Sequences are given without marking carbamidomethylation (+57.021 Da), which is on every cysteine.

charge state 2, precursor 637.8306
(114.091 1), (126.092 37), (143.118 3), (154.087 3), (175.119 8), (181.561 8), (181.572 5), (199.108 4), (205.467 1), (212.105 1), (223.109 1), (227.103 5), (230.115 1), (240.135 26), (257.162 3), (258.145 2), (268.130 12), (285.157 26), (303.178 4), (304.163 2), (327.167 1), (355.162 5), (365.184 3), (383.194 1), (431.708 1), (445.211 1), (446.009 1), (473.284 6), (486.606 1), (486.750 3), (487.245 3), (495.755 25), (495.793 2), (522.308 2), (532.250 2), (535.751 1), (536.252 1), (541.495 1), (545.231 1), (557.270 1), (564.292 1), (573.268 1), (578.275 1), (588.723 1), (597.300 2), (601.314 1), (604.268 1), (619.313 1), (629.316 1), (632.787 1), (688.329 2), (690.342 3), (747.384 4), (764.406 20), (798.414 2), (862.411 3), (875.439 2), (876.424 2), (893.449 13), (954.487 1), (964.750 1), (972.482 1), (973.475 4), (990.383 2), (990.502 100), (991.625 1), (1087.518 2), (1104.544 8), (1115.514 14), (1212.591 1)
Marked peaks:
* 175.119 = y1
* 303.178 = y2
* 473.284 = y3
* 764.406 = y5
* 893.449 = y6
* 990.502 = y7
* 495.755 = y7^2
* 1104.544 = y8
* 285.157 = b2
* 972.482 = b7
* 747.384 = y5-17
* 875.439 = y6-18
* 876.424 = y6-17
* 973.475 = y7-17
* 487.245 = y7-17^2
* 1087.518 = y8-17
* 268.130 = b2-17
* 365.184 = b3-17
* 143.118 = a1
* 257.162 = a2
* 629.316 = precursor-17^2
* 199.108 = PE-28 internal
* 212.105 = NP internal
* 227.103 = PE internal
* 355.162 = PEQ internal
* 688.329 = PEQYK[+42.0106] internal
* 126.092 = immonium K(ac)-17
ID: K[+42.0106]NPEQYK[+42.0106]QR, probability 90%
Chemical formula: C55H87N17O18
Monoisotopic mass: 1273.6415 Da
Precursor error: +4.0 ppm
From protein: Ubiquitin-conjugating enzyme E2-34 kDa (CDC34, P14682)
Position in protein: 151-159
Precursor neutral mass: 1273.647 Da
Residues whose order the peaks leave open: Q5-Y6

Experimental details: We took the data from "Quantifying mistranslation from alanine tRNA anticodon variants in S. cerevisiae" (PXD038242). Organism of origin: Saccharomyces cerevisiae. Sample details: material: cells; medium: medium lacking leucine and uracil. Digested with trypsin. Instrument: Orbitrap Eclipse (fragmentation by HCD).